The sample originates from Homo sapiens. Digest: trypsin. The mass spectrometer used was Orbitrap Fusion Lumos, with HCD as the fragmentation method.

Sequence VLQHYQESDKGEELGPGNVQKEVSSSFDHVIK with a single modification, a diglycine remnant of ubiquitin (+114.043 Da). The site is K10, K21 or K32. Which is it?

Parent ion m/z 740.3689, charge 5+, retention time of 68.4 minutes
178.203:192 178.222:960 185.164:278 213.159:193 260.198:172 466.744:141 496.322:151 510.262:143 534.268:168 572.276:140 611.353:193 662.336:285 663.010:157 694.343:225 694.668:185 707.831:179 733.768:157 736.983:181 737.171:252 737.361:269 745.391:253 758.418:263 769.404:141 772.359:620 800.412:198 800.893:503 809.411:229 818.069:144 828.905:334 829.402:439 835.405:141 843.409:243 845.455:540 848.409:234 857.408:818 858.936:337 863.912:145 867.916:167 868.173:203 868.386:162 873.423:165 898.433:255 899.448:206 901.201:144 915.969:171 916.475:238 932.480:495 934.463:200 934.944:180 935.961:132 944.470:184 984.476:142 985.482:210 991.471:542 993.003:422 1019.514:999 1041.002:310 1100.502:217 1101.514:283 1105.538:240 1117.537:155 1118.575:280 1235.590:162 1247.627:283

The modified residue is K21: VLQHYQESDKGEELGPGNVQK[GG]EVSSSFDHVIK. K21 accounts for b13++ at 772.359, b15++ at 857.408 and y17++ at 993.003, which K10 cannot do. Localization to K21 is in line with y7 at 845.455, y8 at 932.480 and y9 at 1019.514; localization to K32 is not.

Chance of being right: 0.99
Peak annotations: y9 (1019.514); b15++ (857.408); b13++ (772.359); b18++ (991.471); y7 (845.455); y13-NH3++ (800.893); y8 (932.480); b14++ isotope (829.402); y17++ (993.003); y14++ (858.936); b14++ (828.905); b19++ (1041.002); y17+++ (662.336); b9 isotope (1101.514); y11 (1247.627); y10 (1118.575); a2 (185.164); y6 (758.418); b7 (898.433); y12++ (745.391); y15++ isotope (916.475); b15-H2O++ (848.409); y13++ (809.411); b19+++ (694.343); b9 (1100.502); b8 (985.482); b17++ (934.463); y13-H2O++ (800.412); y5 (611.353); b2 (213.159); y16++ (944.470); b12++ (707.831); y2 (260.198); y15++ (915.969); y22++ (1235.590); y4 (496.322); y9++ (510.262); y17-NH3++ (984.476); b6 (769.404); y8++ (466.744); y16-NH3++ (935.961)